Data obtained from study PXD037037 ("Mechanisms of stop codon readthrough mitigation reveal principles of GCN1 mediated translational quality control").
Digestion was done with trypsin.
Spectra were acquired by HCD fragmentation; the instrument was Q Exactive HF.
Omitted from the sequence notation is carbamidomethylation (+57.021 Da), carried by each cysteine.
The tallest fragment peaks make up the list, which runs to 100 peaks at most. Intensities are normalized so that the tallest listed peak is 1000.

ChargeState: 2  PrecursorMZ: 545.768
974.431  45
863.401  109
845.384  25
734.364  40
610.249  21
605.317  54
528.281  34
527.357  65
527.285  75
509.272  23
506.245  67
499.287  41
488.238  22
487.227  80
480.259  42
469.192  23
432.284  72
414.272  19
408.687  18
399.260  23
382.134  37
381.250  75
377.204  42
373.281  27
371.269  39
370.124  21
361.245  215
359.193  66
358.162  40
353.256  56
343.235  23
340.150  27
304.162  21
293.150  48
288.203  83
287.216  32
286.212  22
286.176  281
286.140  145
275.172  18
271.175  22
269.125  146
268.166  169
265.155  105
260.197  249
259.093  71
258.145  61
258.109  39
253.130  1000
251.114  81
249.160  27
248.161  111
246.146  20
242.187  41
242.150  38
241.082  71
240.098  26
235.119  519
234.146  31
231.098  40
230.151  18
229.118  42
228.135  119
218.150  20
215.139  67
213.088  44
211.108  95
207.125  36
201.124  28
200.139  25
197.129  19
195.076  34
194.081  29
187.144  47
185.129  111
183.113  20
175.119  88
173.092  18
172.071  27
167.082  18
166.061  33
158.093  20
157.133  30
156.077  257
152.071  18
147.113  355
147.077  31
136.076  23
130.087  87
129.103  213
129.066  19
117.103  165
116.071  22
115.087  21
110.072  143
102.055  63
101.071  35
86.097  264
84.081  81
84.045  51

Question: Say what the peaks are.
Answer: 147.113 y1 +K, 248.161 y2 +T, 377.204 y3 +E, 506.245 y4 +E, 605.317 y5 +V, 734.364 y6 +E, 863.401 y7 +E, 228.135 b2 +VQ, 129.103 y1-H2O, 130.087 y1-NH3, 230.151 y2-H2O, 359.193 y3-H2O, 488.238 y4-H2O, 845.384 y7-H2O, 974.431 y8-NH3, 487.227 y8-H2O^2+, 211.108 b2-NH3, 340.150 b3-NH3, 469.192 b4-NH3, 200.139 a2, 84.045 Imm-E-H2O, 84.081 Imm-K-NH3, 101.071 Imm-Q, 102.055 Imm-E

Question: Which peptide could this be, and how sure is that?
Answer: VQEEVEETK, 99%

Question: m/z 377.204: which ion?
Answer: m/z 377.204 represents y3, namely the last 3 residues (ETK), charge 1+.

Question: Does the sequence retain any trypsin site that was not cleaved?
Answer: Missed sites: 0.